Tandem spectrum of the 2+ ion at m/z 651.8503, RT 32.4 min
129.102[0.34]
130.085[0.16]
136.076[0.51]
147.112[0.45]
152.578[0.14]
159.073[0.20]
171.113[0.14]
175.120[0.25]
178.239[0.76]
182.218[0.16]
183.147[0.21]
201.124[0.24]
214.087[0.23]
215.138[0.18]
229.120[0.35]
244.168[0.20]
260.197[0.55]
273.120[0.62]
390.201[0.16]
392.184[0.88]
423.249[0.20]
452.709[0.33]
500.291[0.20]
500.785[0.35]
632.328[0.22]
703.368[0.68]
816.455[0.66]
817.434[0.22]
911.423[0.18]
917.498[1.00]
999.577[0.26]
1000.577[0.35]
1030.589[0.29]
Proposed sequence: TGNLTLAQDLEK, probability 0.99
Modifications: none | Chemical formula: C55H95N15O21 | Backbone bonds with an ion: 7 of 11 | Observed mass: 1301.686 Da
Fragment matches: 147.11 = y1 | 632.33 = y5 | 703.37 = y6 | 816.46 = y7 | 917.50 = y8 | 1030.59 = y9 | 159.07 = b2 | 273.12 = b3 | 129.10 = y1-H2O | 130.09 = y1-NH3

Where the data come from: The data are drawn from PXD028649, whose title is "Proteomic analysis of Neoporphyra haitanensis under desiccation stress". The biological source of the sample is Pyropia haitanensis. The study asks how the intertidal red alga Neoporphyra haitanensis responds at the protein level to desiccation and rehydration cycling. Thalli were air-dried to set relative water contents and then rehydrated. These runs compare fully hydrated thalli with thalli dried to 5% relative water content, using label-free proteomics. Sample details: material: thalli; treatment: desiccation to 5% relative water content. Cleaved with trypsin. The measurements used Orbitrap Fusion Lumos as the mass spectrometer and HCD for fragmentation.